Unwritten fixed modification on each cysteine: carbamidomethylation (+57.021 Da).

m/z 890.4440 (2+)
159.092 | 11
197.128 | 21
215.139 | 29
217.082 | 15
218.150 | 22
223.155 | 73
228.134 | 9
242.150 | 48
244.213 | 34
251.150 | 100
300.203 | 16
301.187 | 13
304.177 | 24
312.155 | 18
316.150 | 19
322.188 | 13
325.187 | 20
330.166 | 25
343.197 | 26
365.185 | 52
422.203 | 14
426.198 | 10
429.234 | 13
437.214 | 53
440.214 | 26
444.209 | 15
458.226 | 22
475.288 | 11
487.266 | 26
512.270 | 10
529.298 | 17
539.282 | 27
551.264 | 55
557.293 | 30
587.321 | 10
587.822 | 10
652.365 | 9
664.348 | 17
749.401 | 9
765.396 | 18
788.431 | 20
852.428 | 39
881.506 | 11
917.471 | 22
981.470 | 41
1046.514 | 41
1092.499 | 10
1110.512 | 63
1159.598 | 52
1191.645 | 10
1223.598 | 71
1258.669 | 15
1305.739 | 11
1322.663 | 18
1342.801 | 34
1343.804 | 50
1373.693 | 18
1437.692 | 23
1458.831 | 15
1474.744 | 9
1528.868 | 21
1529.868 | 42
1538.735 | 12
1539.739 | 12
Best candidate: GALTDVLEESTLWM(ox)AK (prob. 99%)
Error: -1.5 ppm; Matched intensity: 63%; Bond coverage: 12 of 15; Protein: Uncharacterized protein (EHI_109920, C4M3L1); Protein positions: 104-119; Taxon: Entamoeba histolytica; Measured neutral mass: 1778.873 Da; Residues whose order the peaks leave open: G1-L3, A15-K16
Ions assigned:
| m/z | ion |
|---|---|
| 159.092 | immonium W |
| 197.128 | internal LT-18 |
| 215.139 | internal LT |
| 217.082 | internal TD |
| 218.150 | y2 |
| 242.150 | b3 |
| 301.187 | y3-64 |
| 312.155 | internal LTD-18 |
| 316.150 | internal TDV |
| 325.187 | b4-18 |
| 330.166 | internal LTD |
| 343.197 | b4 |
| 365.185 | y3 |
| 429.234 | internal LTDV |
| 440.214 | b5-18 |
| 458.226 | b5 |
| 487.266 | y4-64 |
| 529.298 | a6 |
| 539.282 | b6-18 |
| 551.264 | y4 |
| 557.293 | b6 |
| 652.365 | b7-18 |
| 664.348 | y5 |
| 765.396 | y6 |
| 788.431 | y7-64 |
| 852.428 | y7 |
| 917.471 | y8-64 |
| 981.470 | y8 |
| 1046.514 | y9-64 |
| 1092.499 | y9-18 |
| 1110.512 | y9 |
| 1159.598 | y10-64 |
| 1223.598 | y10 |
| 1258.669 | y11-64 |
| 1322.663 | y11 |
| 1373.693 | y12-64 |
| 1437.692 | y12 |
| 1474.744 | y13-64 |
| 1538.735 | y13 |
| 1539.739 | y13+i |

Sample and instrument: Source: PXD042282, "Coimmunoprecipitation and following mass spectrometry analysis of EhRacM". Source species: Entamoeba histolytica HM-1:IMSS. Sample conditions: strain: HM-1:IMSS; material: trophozoites; genotype: empty vector (pEhEx-HA mock); treatment: DSP crosslinking; medium: BIS medium; extract: anti-HA co-immunoprecipitation eluate. Proteolytic enzyme: trypsin. Spectra from Orbitrap Fusion Lumos.